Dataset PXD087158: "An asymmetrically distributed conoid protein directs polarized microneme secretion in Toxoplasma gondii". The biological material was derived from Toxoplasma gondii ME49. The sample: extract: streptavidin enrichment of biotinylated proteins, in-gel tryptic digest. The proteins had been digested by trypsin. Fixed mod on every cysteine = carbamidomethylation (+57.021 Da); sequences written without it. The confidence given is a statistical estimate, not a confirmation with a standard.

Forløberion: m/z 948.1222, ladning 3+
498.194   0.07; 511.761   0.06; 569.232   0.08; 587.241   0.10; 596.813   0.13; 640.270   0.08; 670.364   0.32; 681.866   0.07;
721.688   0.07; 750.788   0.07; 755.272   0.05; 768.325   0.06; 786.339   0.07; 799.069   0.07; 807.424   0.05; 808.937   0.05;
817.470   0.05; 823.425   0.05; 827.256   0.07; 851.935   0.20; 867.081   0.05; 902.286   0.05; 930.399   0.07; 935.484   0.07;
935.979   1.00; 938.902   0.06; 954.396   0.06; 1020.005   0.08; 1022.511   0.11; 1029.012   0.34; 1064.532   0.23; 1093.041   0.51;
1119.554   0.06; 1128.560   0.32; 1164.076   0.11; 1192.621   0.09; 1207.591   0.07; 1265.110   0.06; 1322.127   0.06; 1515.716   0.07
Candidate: GAAGGDSAAGAGEPAGPEGGIGISGAHPQVGNR (near certain)
Chemical formula: C116H184N40O44; Mass error: +2.0 ppm; Matched intensity: 86%; Cleavages seen: 17 of 32; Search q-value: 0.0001; From protein: Uncharacterized protein (TGME49_313270, S8G2W7); Location: 1576-1608
Ion assignments: {"935.979": "y20 2+", "1093.041": "y24 2+", "1029.012": "y22 2+", "1128.560": "y25 2+", "670.364": "y6", "1064.532": "y23 2+", "851.935": "y18 2+", "596.813": "y12 2+", "1022.511": "y10", "1164.076": "y26 2+", "587.241": "b8", "1192.621": "y12", "640.270": "b9-H2O", "1020.005": "y22-H2O 2+", "569.232": "b8-H2O", "935.484": "y9", "498.194": "b7-H2O", "1207.591": "y27 2+", "786.339": "b11", "681.866": "y14 2+", "954.396": "b13-H2O", "1322.127": "y30 2+", "511.761": "y10 2+", "1119.554": "y25-H2O 2+", "768.325": "b11-H2O", "1265.110": "y28 2+", "823.425": "y17 2+", "807.424": "y7"}